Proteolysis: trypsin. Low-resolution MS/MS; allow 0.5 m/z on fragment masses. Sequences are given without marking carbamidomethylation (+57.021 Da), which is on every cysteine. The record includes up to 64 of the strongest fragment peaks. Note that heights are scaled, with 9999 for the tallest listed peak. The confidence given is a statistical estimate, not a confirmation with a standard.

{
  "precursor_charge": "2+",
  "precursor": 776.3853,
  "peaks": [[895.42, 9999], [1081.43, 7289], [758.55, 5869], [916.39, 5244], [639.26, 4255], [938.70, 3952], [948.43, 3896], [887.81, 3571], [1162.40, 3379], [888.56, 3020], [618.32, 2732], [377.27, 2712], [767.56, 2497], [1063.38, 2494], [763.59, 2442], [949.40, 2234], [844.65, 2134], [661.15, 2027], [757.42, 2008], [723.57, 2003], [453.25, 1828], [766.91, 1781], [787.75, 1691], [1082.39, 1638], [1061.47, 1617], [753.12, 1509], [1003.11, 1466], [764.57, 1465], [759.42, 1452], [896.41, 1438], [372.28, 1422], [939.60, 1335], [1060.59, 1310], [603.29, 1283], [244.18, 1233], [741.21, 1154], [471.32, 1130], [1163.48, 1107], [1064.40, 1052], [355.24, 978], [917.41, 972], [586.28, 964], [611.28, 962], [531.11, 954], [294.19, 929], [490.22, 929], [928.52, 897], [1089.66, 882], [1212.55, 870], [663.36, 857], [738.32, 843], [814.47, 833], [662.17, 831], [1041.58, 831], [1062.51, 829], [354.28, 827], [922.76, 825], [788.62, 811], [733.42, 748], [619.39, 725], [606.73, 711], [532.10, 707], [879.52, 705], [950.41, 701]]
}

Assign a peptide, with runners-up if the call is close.
* EPLMWNYFVQPK | confident

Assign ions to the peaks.
244.18: y2, 372.28: y3, 618.32: y5, 895.42: y7, 1212.55: y9, 606.73: y9 2+, 663.36: y10 2+, 355.24: y3-NH3, 639.26: b5-H2O, 916.39: b7-H2O, 1063.38: b8-H2O, 1162.40: b9-H2O, 453.25: b4-H2O or y4-H2O, 471.32: y4 or b4, 1081.43: y8 or b8, 767.56: precursor-H2O 2+, 619.39: y5 13C, 896.41: y7 13C, 917.41: b7-H2O 13C

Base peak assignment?
m/z 895.42: y7, the last 7 residues (NYFVQPK), charge 1+.

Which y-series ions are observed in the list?
y2, y3, y5, y7, y9 and y10.